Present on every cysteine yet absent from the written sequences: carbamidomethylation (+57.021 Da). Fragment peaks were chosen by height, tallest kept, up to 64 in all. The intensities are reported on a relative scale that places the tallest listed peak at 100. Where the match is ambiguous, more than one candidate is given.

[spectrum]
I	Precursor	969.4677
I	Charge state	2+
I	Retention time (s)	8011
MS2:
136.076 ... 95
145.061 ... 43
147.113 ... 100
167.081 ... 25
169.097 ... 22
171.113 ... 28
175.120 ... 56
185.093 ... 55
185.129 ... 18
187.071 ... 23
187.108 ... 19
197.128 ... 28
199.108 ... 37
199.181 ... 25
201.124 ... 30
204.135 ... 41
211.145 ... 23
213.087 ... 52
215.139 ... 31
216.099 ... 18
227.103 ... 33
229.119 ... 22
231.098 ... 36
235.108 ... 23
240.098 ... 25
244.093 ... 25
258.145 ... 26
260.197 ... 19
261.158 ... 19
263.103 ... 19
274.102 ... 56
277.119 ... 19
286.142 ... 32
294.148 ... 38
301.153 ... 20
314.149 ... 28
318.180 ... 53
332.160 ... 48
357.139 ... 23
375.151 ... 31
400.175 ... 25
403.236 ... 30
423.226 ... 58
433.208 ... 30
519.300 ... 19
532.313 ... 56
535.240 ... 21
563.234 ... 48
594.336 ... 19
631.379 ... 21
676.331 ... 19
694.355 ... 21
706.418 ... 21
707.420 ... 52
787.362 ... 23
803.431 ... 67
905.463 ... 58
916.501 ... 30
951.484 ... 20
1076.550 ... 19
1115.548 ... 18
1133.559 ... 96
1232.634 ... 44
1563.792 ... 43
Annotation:
147.113: y1
1133.559: y11
803.431: y8
274.102: b3
532.313: y5
318.180: y3
332.160: int PSF
1232.634: y12
145.061: b2
1563.792: y15
204.135: y2
286.142: int TPS
375.151: b4
433.208: int TPSF
916.501: y9
314.149: int PSF-H2O
787.362: b8-H2O
357.139: b4-H2O
631.379: y6
301.153: y3-NH3
187.108: y2-NH3
1076.550: y10
1115.548: y11-H2O
Sequence: SGETPSFVGCIGDVTLNGK - secure, 99%
PTMs: only the fixed ones | Formula: C82H132N22O30S | Precursor error: +0.4 ppm | Share of listed intensity explained: 42% | Bonds covered: 13 of 18 | Order not shown by the fragments: S1-G2, P5-F7, G12-D13, T15-L16

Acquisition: Species listed for the study: Caenorhabditis elegans and Homo sapiens. enzyme=trypsin. Spectra were acquired by HCD fragmentation; the instrument was Q Exactive HF.